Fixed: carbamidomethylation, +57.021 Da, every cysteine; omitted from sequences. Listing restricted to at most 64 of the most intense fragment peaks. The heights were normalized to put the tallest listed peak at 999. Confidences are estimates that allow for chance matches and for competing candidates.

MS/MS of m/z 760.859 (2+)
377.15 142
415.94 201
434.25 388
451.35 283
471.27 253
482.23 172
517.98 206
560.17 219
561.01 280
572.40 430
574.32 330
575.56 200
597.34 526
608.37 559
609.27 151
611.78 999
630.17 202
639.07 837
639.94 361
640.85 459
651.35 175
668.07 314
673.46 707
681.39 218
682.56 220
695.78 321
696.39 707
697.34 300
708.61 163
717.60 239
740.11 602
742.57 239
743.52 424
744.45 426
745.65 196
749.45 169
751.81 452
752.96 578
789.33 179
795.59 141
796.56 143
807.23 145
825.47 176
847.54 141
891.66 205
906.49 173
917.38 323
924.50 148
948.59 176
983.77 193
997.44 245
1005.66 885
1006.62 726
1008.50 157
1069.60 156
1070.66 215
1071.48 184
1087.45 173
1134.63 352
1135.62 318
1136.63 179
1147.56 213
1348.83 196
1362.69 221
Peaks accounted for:
377.15: y3
434.25: y4
597.34: y5
696.39: y6
795.59: y7
983.77: y9
1070.66: y10
1362.69: y12
451.35: b4
825.47: b8
924.50: b9
1087.45: b10
906.49: b9-H2O
1069.60: b10-H2O
751.81: p-H2O(2+)
697.34: y6+i
1071.48: y10+i
First choice: ASYESSTVVYGTEK
ID confidence: firm, 99%
Could also be: none
Monoisotopic mass: 1519.7042 Da; Bond coverage: 8 of 13; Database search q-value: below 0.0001

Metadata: Sampled organism(s): Cutibacterium granulosum DSM 20700. Digestion enzyme: trypsin. The instrument was Orbitrap Fusion Lumos, and the fragmentation method was CID. Fragment masses are of low resolution, good to about 0.5 m/z.